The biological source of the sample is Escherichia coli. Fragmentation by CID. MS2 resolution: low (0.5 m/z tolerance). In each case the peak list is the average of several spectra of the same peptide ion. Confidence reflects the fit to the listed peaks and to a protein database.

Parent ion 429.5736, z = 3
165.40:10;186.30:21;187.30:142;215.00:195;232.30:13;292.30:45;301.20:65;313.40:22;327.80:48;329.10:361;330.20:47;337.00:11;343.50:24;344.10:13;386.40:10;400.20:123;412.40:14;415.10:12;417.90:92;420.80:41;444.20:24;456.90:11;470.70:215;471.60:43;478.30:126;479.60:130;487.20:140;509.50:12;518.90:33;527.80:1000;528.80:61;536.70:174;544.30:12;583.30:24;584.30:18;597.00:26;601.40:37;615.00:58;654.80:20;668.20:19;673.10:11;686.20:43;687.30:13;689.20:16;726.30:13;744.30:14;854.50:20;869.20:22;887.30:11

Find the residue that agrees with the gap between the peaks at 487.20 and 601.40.
Peak-to-peak difference 114.20; matches asparagine (N), residue mass 114.04.

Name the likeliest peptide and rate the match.
TLVTSIANSAPGR
Estimated confidence: 99%

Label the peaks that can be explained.
527.80 y11-H2O^2+ or b11^2+; 329.10 y3; 470.70 b10-H2O^2+; 215.00 b2 or y2-NH3; 536.70 y11^2+; 487.20 y5; 479.60 b10^2+; 478.30 y10-H2O^2+; 400.20 y4; 301.20 y6^2+; 686.20 b7; 601.40 y6; 583.30 y6-H2O; 444.20 b9^2+; 687.30 b7 iso1

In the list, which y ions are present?
y3, y4, y5, y6 and y11.

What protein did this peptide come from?
NADH-quinone oxidoreductase subunit L (nuoL, P33607), residues 517 to 529.